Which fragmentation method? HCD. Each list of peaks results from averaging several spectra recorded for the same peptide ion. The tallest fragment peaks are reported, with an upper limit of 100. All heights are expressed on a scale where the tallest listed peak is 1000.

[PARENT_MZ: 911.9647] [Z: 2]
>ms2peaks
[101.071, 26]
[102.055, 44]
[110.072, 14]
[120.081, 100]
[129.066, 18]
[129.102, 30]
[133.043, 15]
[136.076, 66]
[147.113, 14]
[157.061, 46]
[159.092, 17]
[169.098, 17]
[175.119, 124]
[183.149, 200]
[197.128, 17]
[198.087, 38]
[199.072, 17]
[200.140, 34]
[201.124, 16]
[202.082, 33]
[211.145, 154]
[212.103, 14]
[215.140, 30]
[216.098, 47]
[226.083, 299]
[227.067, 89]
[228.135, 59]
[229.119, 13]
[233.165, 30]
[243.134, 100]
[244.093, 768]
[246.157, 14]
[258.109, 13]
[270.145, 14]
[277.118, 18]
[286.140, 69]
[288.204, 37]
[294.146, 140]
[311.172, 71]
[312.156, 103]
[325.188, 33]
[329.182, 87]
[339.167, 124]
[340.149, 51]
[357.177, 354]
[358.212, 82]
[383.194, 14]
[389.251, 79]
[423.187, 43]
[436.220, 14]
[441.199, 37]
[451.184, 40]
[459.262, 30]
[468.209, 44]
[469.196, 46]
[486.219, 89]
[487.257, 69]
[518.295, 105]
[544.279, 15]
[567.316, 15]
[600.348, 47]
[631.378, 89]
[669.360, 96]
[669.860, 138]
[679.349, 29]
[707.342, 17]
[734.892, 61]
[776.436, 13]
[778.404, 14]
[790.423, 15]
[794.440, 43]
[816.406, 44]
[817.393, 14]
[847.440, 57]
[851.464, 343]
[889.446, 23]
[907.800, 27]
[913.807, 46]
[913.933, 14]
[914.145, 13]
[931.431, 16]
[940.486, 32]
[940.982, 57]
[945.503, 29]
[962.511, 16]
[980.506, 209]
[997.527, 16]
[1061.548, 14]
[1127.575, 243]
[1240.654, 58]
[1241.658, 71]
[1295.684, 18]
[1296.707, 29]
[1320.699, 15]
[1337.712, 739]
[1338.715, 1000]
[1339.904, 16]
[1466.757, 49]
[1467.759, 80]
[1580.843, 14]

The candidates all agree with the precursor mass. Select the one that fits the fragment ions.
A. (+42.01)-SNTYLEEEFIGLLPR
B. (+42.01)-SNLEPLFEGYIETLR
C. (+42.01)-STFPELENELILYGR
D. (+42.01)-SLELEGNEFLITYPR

Option B.

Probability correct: 0.99
Labelled peaks: 102.055 a1; 120.081 Imm-F; 136.076 Imm-Y; 175.119 y1; 183.149 internal PL-CO; 197.128 internal TL-H2O; 200.140 internal NL-CO; 211.145 internal PL; 215.140 internal TL; 216.098 a2; 226.083 b2-H2O; 227.067 b2-NH3; 228.135 internal NL; 243.134 internal LE; 244.093 b2; 277.118 internal FE; 288.204 y2; 329.182 a3; 339.167 b3-H2O; 340.149 b3-NH3; 357.177 b3; 358.212 internal PLF; 389.251 y3; 468.209 b4-H2O; 469.196 b4-NH3; 486.219 b4; 487.257 internal EPLF; 518.295 y4; 544.279 internal PLFEG; 631.378 y5; 669.360 y11++; 669.860 y11++ iso1; 707.342 internal PLFEGY; 776.436 y6-H2O; 790.423 y13++; 794.440 y6; 847.440 y14++; 851.464 y7; 980.506 y8; 1127.575 y9; 1240.654 y10; 1241.658 y10 iso1; 1337.712 y11; 1338.715 y11 iso1; 1466.757 y12; 1467.759 y12 iso1